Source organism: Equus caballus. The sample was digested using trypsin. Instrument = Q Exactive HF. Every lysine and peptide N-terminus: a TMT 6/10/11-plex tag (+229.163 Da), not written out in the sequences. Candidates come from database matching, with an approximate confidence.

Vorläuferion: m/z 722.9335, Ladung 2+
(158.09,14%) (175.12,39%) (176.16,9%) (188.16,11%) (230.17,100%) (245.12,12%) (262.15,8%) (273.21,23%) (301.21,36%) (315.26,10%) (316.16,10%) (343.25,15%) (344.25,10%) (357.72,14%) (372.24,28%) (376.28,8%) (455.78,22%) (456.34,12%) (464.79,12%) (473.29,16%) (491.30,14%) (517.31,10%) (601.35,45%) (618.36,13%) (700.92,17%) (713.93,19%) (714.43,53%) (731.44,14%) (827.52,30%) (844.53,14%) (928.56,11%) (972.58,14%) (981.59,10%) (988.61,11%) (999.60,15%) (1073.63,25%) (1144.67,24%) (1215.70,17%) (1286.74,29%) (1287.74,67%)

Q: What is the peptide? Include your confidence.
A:
#1 AATQLLTALASR | high

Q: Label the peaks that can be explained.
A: 158.09 (y1-17); 175.12 (y1); 230.17 (cleaved tag); 245.12 (y2-17); 262.15 (y2); 273.21 (a1); 301.21 (b1); 316.16 (y3-17); 344.25 (a2); 372.24 (b2); 473.29 (b3); 517.31 (y5); 601.35 (b4); 618.36 (y6); 713.93 (precursor-18(2+)); 714.43 (b5); 731.44 (y7); 827.52 (b6); 844.53 (y8); 928.56 (b7); 972.58 (y9); 981.59 (b8-18); 999.60 (b8); 1073.63 (y10); 1144.67 (y11)

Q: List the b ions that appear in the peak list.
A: b1, b2, b3, b4, b5, b6, b7 and b8.

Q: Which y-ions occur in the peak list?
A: y1, y2, y5, y6, y7, y8, y9, y10 and y11.

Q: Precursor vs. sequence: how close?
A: The mass error is -6.1 ppm, as the calculated m/z is 722.9379.